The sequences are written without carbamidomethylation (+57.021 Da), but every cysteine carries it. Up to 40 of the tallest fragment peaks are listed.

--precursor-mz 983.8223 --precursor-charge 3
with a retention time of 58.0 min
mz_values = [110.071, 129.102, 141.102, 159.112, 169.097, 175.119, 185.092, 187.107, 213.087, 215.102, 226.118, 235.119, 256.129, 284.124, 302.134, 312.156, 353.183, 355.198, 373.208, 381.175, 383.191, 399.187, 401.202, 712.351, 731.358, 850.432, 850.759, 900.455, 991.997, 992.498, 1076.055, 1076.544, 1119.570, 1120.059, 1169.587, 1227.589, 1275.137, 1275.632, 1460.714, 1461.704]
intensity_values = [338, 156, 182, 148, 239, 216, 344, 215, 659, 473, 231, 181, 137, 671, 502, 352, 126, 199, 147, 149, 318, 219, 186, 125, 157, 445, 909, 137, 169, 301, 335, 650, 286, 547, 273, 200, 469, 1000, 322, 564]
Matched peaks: y1 +R 175.12; y10 1169.59; y13 +PHG 1460.71; y19^2+ 992.00; y21^2+ +PA 1076.06; y22^2+ +S 1119.57; y25^2+ +PDV 1275.14; b2 +VD 215.10; b3 +S 302.13; b4 +V 401.20; b7 +PDV 712.35; b3-18 284.12; b4-18 383.19; a2 187.11; a4 373.21; internal-PAG 226.12; internal-SPA 256.13; internal-VPD 312.16; internal-SPAP 353.18; internal-VSPA 355.20; internal-DSVP 399.19; Imm-H 110.07; y19^2+ isotope 992.50; y25^2+ isotope 1275.63
Top hit: VDSVPDVSPAPSPAGIPHGSQT(-h2o)IGNHFQR, probability 20%; else VDSVPDVSPAPSPAGIPHGS(-h2o)QTIGNHFQR, probability 15%
The site of the modification is ambiguous.

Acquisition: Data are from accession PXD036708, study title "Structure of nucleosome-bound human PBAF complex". Species of origin: Homo sapiens. Sample details: strain: Expi293F; material: purified recombinant PBAF complex bound to acetylated nucleosome; treatment: DSS cross-linking with ADP-BeF3. Proteins were subjected to digestion with trypsin. These are HCD spectra acquired on Q Exactive.